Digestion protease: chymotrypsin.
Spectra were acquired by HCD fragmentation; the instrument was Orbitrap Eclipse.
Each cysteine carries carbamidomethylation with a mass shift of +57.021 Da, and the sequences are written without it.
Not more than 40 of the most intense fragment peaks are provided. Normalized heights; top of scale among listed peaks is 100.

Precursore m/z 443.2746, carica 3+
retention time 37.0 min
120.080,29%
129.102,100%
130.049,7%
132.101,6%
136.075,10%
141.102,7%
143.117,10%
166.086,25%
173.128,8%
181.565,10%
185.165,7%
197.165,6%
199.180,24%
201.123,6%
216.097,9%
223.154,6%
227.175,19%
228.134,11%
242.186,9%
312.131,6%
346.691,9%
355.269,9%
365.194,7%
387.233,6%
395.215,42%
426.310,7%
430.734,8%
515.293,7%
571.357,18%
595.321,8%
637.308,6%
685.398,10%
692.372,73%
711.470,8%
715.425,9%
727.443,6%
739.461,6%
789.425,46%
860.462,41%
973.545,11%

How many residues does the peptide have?
Number of residues: 11.

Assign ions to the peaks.
- 595.32: y4
- 692.37: y5
- 346.69: y5++
- 789.43: y6
- 395.22: y6++
- 860.46: y7
- 430.73: y7++
- 973.55: y8
- 242.19: b2
- 355.27: b3
- 199.18: int II-CO
- 227.18: int II
- 426.31: int KIIA
- 136.08: immonium Y

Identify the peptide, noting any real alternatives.
* IKIIAPPERKY 0.98

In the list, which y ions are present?
y4, y5, y6, y7 and y8.

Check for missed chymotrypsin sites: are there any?
There are none.

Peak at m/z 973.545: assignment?
The signal at m/z 973.545 is annotated y8: the last 8 residues (IAPPERKY), charge 1+.

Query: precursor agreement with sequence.
Compared with the calculated m/z (443.2747), the error amounts to -0.3 ppm.